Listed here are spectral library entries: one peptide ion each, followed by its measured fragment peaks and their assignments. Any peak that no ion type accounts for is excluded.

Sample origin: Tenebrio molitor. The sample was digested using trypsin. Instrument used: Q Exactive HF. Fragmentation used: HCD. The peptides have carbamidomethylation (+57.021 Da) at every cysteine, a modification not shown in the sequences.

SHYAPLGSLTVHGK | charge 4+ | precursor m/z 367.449
110.072=19 [imm(H)]
129.102=100 [y1-H2O]
130.087=17 [y1-NH3]
136.076=21 [imm(Y)]
147.113=40 [y1]
186.124=12 [y2-H2O]
204.134=23 [y2]
225.098=20 [b2]
323.182=6 [y3-H2O]
327.700=6 [y6++]
341.192=29 [y3]
388.161=27 [b3]
390.722=6 [y8-H2O++]
399.726=6 [y8++]
440.263=13 [y4]
459.197=52 [b4]
541.309=31 [y5]
556.250=12 [b5]
654.398=10 [y6]
Probability correct: 99%

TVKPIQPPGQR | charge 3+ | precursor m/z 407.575
173.128=60 [a2]
175.119=21 [y1]
183.113=4 [b2-H2O]
201.123=19 [b2]
229.130=13 [y4++]
277.656=30 [y5++]
283.139=6 [internal PGQ]
339.201=14 [internal PIQ]
339.241=13 [internal KPI]
360.197=11 [y3]
380.194=4 [internal QPPG]
457.252=78 [y4]
467.299=14 [internal KPIQ]
502.290=4 [y9-NH3++]
539.353=13 [b5]
554.305=100 [y5]
665.342=13 [y6-NH3]
682.370=4 [y6]
892.493=5 [y8]
Probability correct: 99%

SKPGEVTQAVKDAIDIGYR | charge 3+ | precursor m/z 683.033
136.076=100 [imm(Y)]
175.119=49 [y1]
198.125=18 [b2-H2O]
199.107=15 [b2-NH3]
216.134=40 [b2]
284.125=25 [internal PGE]
312.155=13 [y5++]
383.193=19 [internal PGEV]
395.203=13 [y3]
508.289=47 [y4]
611.323=25 [y17+++]
612.307=12 [b12-NH3++]
623.316=19 [y5]
681.348=11 [b7-H2O]
725.380=13 [y13++]
807.436=20 [y7]
846.448=50 [b17-H2O++]
867.953=17 [y16++]
868.455=36 [y16++ isotope]
916.481=87 [y17++]
922.463=40 [y8]
928.478=12 [b18-NH3++]
1050.561=35 [y9]
1149.609=16 [y10]
1220.652=17 [y11]
1449.761=12 [y13]
Probability correct: 99%

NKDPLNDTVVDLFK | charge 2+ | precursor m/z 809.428
120.081=26 [imm(F)]
129.102=92 [y1-H2O]
130.087=21 [y1-NH3]
147.113=45 [y1]
183.149=13 [internal PL-CO]
211.144=8 [internal PL]
225.134=7 [b2-H2O]
226.119=58 [b2-NH3]
229.118=8 [internal DL]
243.144=51 [b2]
294.181=22 [y2]
325.187=8 [internal PLN]
326.170=8 [internal DPL]
340.161=19 [b3-H2O]
341.145=22 [b3-NH3]
358.172=96 [b3]
407.266=15 [y3]
440.215=17 [internal DPLN]
522.292=21 [y4]
621.356=23 [y5]
630.845=9 [y11++]
640.330=10 [internal PLNDTV]
720.432=8 [y6]
752.401=6 [y13++]
800.906=7 [precursor-NH3++]
821.481=16 [y7]
936.509=15 [y8]
1050.549=21 [y9]
1163.635=9 [y10]
1211.604=9 [b11]
1260.685=100 [y11]
1375.708=30 [y12]
Probability correct: 99%

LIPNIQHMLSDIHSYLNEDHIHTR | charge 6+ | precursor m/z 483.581
110.072=100 [imm(H)]
136.076=30 [imm(Y)]
173.128=6 [internal LS-CO]
175.119=20 [y1]
183.149=8 [internal IP-CO]
199.181=84 [a2]
200.139=11 [internal NI-CO]
201.123=10 [internal LS]
211.144=6 [internal IP]
212.102=21 [internal PN]
223.107=11 [internal SY-CO]
223.154=6 [internal IH-CO]
225.098=5 [internal HS]
227.175=23 [b2]
228.134=6 [internal NI]
251.102=6 [internal SY]
251.149=15 [internal IH]
276.166=13 [y2]
325.186=8 [internal IPN]
332.190=14 [y5++]
389.701=5 [y6++]
413.224=44 [y3]
445.210=6 [y7-H2O++]
453.243=10 [internal PNIQ]
502.245=8 [y8-H2O++]
502.731=4 [y8-NH3++]
507.909=9 [y12+++]
511.246=8 [y8++]
526.311=19 [y4]
545.606=5 [y13+++]
567.785=10 [y9++]
590.302=12 [internal PNIQH]
612.956=6 [y15+++]
649.312=5 [y10++]
650.647=8 [y16+++]
663.375=15 [y5]
683.832=4 [y11-H2O++]
684.328=8 [y11-NH3++]
692.833=11 [y11++]
721.348=5 [internal PNIQHM]
752.356=11 [y12-H2O++]
761.368=6 [y12++]
778.392=6 [y6]
809.389=4 [y13-NH3++]
1021.489=7 [y8]
Probability correct: 99%

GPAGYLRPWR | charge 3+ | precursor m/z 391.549
112.087=3 [imm(R-NH3)]
127.087=41 [a2]
129.066=2 [internal AG]
136.076=17 [imm(Y)]
141.102=5 [internal PA-CO]
155.081=22 [b2]
158.092=2 [y1-NH3]
169.097=2 [internal PA]
175.119=13 [y1]
193.097=7 [internal GY-CO]
198.124=1 [a3]
221.093=3 [internal GY]
226.118=2 [b3]
284.140=1 [internal PW]
292.129=6 [internal AGY]
307.680=1 [y4++]
355.708=1 [y5-NH3++]
361.197=1 [y2]
364.222=2 [y5++]
372.542=6 [y9+++]
385.874=1 [precursor-NH3+++]
437.240=1 [y6-NH3++]
441.224=3 [y3-NH3]
445.753=4 [y6++]
458.251=15 [y3]
465.752=1 [y7-NH3++]
474.264=33 [y7++]
490.273=2 [internal GYLR]
501.272=2 [y8-NH3++]
509.783=100 [y8++]
597.326=8 [y4-NH3]
710.410=12 [y5-NH3]
873.473=2 [y6-NH3]
930.489=3 [y7-NH3]
Probability correct: 99%